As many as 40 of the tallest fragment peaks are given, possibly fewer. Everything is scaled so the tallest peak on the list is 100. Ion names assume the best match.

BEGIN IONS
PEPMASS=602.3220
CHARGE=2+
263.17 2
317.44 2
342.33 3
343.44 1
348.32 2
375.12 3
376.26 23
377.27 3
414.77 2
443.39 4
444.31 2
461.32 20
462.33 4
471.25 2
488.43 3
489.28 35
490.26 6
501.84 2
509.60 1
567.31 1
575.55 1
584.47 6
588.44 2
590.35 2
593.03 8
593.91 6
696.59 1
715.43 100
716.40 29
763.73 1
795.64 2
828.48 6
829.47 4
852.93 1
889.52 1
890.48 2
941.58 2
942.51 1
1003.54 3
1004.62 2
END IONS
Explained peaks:
b2	263.17
b3	376.26
b3 13C	377.27
y7++	414.77
a4	461.32
b4	489.28
b4 13C	490.26
y6	715.43
y6 13C	716.40
y7	828.48
b7	829.47
y8	941.58
y8 13C	942.51
Best candidate: FDLIPNESIR (90%)
Monoisotopic mass: 1202.6295 Da | Precursor neutral mass: 1202.629 Da | Residues whose order the peaks leave open: F1-D2, P5-E7, S8-R10

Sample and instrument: Organisms in this study: Bathymodiolus thermophilus and Bathymodiolus azoricus. Sample conditions: material: gill tissue. Proteins were cut into peptides with trypsin. The fragment scans are low resolution (about ±0.5 m/z).